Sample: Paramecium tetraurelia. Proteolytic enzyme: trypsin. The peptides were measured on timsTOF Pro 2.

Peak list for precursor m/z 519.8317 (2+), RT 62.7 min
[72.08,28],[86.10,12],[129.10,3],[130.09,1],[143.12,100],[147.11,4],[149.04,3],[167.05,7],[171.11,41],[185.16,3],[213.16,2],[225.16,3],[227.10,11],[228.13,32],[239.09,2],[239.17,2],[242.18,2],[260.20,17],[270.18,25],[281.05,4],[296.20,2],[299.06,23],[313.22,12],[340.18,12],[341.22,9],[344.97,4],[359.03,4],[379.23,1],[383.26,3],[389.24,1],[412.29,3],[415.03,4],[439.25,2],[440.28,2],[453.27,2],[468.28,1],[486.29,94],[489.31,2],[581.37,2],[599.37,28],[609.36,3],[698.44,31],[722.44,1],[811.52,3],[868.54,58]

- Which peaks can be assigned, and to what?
  147.11: y1 +K; 260.20: y2 +I; 389.24: y3 +E; 486.29: y4 +P; 599.37: y5 +I; 698.44: y6 +V; 811.52: y7 +L; 868.54: y8 +G; 171.11: b2 +AV; 228.13: b3 +G; 341.22: b4 +L; 440.28: b5 +V; 129.10: y1-H2O; 130.09: y1-NH3; 242.18: y2-H2O; 468.28: y4-H2O; 581.37: y5-H2O; 143.12: a2; 313.22: a4; 412.29: a5; 185.16: int LV-CO; 213.16: int LV; 227.10: int PE; 270.18: int VGL; 340.18: int IPE; 383.26: int GLVI; 439.25: int VIPE; 453.27: int IPEI; 72.08: imm. V; 86.10: imm. L/I

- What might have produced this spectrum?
  AVGLVIPEIK (0.99)

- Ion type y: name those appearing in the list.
  y1, y2, y3, y4, y5, y6, y7 and y8.

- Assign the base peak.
  m/z: 143.12 | Ion: a2 | Description: the first 2 residues (AV), charge 1+, minus CO

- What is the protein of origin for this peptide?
  Glyceraldehyde-3-phosphate dehydrogenase (GSPATT00013616001, A0D552), residues 244 to 253; number of other genes with the same peptide: 2.